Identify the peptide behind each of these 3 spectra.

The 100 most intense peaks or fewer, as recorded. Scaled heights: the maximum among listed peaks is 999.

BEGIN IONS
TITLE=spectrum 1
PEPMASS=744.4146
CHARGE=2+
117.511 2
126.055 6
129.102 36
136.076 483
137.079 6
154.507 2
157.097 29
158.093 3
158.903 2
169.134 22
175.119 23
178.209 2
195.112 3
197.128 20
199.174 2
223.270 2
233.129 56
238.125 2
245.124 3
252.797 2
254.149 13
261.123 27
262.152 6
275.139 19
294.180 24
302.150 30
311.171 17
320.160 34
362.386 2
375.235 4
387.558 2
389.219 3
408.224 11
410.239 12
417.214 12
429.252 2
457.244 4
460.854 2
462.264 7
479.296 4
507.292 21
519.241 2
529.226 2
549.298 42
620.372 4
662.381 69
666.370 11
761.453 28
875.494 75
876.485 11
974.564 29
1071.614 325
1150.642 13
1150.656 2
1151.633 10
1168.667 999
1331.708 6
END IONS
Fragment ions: 129.102 a2, 136.076 imm. Y, 137.079 imm. Y+i, 157.097 b2, 158.093 y1-NH3, 169.134 PV-CO internal, 175.119 y1, 195.112 PP internal, 197.128 PV internal, 233.129 YP-CO internal, 245.124 y2-NH3, 261.123 YP internal, 262.152 y2, 294.180 PPV internal, 302.150 b3-H2O, 311.171 PVN internal, 320.160 b3, 375.235 y3, 389.219 a4, 408.224 PPVN internal, 410.239 PVNV internal, 417.214 b4, 457.244 VYPP internal, 462.264 y4, 507.292 PPVNV internal, 549.298 y5, 620.372 PPVNVL internal, 662.381 y6, 666.370 y12²⁺, 761.453 y7, 875.494 y8, 974.564 y9, 1071.614 y10, 1150.656 y11-H2O, 1168.667 y11
Peptide call: GVYPPVNVLSSLSR (99%)
Chemical formula: C67H110N18O20
Matched intensity: 96%
Backbone bonds with an ion: 12 of 13
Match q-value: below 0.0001
Precursor neutral mass: 1486.815 Da

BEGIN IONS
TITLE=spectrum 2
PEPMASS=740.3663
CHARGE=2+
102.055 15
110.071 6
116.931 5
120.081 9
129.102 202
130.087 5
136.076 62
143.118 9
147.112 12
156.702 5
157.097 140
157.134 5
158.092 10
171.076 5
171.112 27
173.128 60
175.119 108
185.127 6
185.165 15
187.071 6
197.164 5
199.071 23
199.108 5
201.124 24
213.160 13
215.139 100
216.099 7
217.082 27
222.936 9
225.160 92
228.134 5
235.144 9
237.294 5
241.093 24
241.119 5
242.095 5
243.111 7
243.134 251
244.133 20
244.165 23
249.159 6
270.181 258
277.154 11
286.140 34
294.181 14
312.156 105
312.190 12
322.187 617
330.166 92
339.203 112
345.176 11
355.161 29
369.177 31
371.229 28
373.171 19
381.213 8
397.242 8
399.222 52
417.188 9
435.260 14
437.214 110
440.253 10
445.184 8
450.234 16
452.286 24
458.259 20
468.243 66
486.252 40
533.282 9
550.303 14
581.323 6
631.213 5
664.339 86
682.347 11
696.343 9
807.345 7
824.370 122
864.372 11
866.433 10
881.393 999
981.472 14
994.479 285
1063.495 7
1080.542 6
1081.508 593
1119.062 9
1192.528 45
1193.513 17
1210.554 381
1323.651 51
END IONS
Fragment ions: 102.055 imm. E, 120.081 imm. F, 129.102 a2, 143.118 IG-CO internal, 157.097 b2, 158.092 y1-NH3, 171.112 IG internal, 173.128 SI-CO internal, 175.119 y1, 185.165 VI-CO internal, 199.071 ES-H2O internal, 201.124 SI internal, 213.160 VI internal, 215.139 IE-CO internal, 217.082 ES internal, 228.134 NI internal, 243.134 IE internal, 270.181 b3, 312.156 IES-H2O internal, 322.187 y2, 330.166 IES internal, 371.229 a4, 381.213 b4-H2O, 399.222 b4, 437.214 y3, 445.184 IGC[Carbamidomethyl]N internal, 458.259 a5, 468.243 b5-H2O, 486.252 b5, 550.303 y4, 581.323 b6-H2O, 664.339 y5, 807.345 y6-NH3, 824.370 y6, 864.372 y7-NH3, 881.393 y7, 994.479 y8, 1063.495 y9-H2O, 1081.508 y9, 1192.528 y10-H2O, 1193.513 y10-NH3, 1210.554 y10, 1323.651 y11
Peptide call: GVIESIGC[Carbamidomethyl]NIDFR (99%)
Chemical formula: C63H102N18O21S
Matched intensity: 87%
Backbone bonds with an ion: 11 of 12
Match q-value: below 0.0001
Precursor neutral mass: 1478.718 Da

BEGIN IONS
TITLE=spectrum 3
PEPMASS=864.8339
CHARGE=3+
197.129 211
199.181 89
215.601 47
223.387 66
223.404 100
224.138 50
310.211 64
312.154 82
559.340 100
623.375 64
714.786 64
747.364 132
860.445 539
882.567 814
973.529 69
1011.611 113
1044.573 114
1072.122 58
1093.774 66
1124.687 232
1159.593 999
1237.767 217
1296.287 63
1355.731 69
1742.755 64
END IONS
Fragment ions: 197.129 PV internal, 310.211 PVL internal, 312.154 DPV internal, 559.340 y5, 623.375 PILGIE internal, 747.364 b7, 860.445 b8, 882.567 y8, 973.529 b9, 1011.611 y9, 1044.573 b10, 1124.687 y10, 1159.593 b11, 1237.767 y11, 1355.731 b13
Peptide call: RAMLGSMLIADPVLLEPILGIEIK (90%)
Chemical formula: C118H206N28O32S2
Matched intensity: 85%
Backbone bonds with an ion: 10 of 23
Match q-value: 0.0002
Precursor neutral mass: 2591.480 Da

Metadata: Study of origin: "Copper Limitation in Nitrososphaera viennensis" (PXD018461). Material from Nitrososphaera viennensis EN76 was analysed. Peptides were generated by digestion with trypsin. The measurements were made on Q Exactive Plus. Charge deconvolution was applied to those fragments whose charge was readable.